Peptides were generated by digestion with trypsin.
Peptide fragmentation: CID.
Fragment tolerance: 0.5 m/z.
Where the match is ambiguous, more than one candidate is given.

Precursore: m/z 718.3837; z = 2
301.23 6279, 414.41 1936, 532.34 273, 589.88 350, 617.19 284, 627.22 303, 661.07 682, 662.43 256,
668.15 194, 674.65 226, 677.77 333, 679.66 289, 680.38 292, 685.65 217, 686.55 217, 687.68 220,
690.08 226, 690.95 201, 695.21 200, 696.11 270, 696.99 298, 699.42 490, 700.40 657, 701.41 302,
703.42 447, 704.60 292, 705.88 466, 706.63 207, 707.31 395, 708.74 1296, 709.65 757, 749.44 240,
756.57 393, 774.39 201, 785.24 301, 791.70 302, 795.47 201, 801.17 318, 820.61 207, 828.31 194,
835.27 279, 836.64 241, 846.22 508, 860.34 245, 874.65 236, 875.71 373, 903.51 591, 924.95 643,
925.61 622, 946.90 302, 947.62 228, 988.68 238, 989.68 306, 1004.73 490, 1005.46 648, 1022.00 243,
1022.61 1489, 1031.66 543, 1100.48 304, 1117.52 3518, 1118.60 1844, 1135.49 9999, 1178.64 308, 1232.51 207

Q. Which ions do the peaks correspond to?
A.
301.23 → y3+
414.41 → y4+
756.57 → y7+
903.51 → y8+
1031.66 → y9+
1178.64 → y10+
589.88 → y10++
680.38 → b6+
1022.61 → b9+
1135.49 → b10+
662.43 → b6-H2O+
1117.52 → b10-H2O+

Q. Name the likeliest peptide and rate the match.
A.
* GTVFQFENVLPGK, 99%

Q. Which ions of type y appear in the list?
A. y3, y4, y7, y8, y9 and y10.